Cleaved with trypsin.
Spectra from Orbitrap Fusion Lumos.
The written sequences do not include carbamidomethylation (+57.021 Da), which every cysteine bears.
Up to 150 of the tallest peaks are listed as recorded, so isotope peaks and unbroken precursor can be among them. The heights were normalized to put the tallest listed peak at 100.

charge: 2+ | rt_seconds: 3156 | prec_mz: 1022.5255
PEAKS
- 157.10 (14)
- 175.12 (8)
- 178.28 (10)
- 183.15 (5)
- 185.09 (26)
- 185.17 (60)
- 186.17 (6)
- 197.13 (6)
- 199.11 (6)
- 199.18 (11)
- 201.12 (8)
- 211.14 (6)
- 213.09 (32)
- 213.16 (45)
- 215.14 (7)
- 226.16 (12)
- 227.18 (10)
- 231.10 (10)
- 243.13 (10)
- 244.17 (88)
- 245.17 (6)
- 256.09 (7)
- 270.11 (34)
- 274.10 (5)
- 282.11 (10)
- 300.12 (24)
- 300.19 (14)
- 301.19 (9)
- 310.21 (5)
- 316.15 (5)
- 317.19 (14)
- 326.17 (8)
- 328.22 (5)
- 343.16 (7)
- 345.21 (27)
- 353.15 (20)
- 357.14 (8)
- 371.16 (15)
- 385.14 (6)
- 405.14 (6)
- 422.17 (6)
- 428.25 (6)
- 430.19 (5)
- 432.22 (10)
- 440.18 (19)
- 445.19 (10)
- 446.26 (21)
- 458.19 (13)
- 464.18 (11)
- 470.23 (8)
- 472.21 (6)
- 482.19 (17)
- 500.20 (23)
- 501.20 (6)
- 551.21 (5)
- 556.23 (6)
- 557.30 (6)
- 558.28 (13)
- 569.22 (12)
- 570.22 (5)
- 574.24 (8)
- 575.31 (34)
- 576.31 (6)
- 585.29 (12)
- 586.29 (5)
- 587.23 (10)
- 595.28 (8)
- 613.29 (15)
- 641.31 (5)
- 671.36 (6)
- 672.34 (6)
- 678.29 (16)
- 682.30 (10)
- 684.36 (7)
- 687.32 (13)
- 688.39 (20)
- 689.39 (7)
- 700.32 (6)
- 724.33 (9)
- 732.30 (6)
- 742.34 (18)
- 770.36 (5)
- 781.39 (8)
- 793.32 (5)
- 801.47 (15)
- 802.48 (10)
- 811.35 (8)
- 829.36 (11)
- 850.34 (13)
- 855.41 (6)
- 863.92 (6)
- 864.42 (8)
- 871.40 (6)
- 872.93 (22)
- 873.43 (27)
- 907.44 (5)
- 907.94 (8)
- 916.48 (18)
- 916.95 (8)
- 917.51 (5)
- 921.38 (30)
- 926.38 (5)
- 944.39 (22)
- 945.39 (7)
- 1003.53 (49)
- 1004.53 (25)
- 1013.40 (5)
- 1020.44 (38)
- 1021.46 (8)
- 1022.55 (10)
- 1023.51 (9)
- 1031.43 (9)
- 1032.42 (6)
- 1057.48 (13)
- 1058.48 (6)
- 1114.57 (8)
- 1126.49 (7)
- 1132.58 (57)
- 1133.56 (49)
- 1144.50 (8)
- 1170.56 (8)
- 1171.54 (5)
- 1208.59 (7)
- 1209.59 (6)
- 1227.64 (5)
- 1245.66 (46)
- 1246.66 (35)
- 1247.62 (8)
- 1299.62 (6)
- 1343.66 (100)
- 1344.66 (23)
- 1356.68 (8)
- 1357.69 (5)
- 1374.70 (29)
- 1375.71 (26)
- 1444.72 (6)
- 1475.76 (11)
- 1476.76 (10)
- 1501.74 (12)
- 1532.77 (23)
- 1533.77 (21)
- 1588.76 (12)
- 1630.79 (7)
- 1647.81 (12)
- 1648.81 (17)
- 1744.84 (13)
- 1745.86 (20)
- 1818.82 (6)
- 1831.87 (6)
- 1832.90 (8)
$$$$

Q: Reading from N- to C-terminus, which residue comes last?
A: Lysine, i.e. K.

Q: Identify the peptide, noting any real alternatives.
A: VISPDGTELESEIIETSPK
Estimated probability: 0.98

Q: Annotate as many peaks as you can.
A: 244.17 (y2 +PK); 1003.53 (y9); 1132.58 (y10 +E); 1245.66 (y11 +L); 1374.70 (y12 +E); 1475.76 (y13 +T); 1532.77 (y14 +G); 1647.81 (y15 +D); 1744.84 (y16 +P); 872.93 (y16^2+); 213.16 (b2 +VI); 300.19 (b3 +S); 226.16 (y2-18); 1114.57 (y10-18); 558.28 (y10-17^2+); 1227.64 (y11-18); 1356.68 (y12-18); 1630.79 (y15-17); 863.92 (y16-18^2+); 864.42 (y16-17^2+); 907.44 (y17-18^2+); 907.94 (y17-17^2+); 185.17 (a2); 256.09 (internal DGT-18); 270.11 (internal PDG); 274.10 (internal DGT); 282.11 (internal SPD-18); 300.12 (internal SPD); 357.14 (internal SPDG); 371.16 (internal PDGT); 500.20 (internal PDGTE); 613.29 (internal PDGTEL); 186.17 (a2 13C); 245.17 (y2 13C); 501.20 (internal PDGTE 13C); 873.43 (y16^2+ 13C); 1004.53 (y9 13C); 1246.66 (y11 13C); 1357.69 (y12-18 13C); 1375.71 (y12 13C); 1476.76 (y13 13C); 1533.77 (y14 13C); 1648.81 (y15 13C)

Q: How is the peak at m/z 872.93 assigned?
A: Peak at m/z 872.93, assigned y16^2+: the last 16 residues (PDGTELESEIIETSPK), charge 2+.

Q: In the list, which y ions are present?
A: y2, y9, y10, y11, y12, y13, y14, y15 and y16.

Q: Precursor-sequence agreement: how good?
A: The error is +5.1 ppm, given a calculated m/z of 1022.5202.

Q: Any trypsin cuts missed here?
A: Missed sites: 0.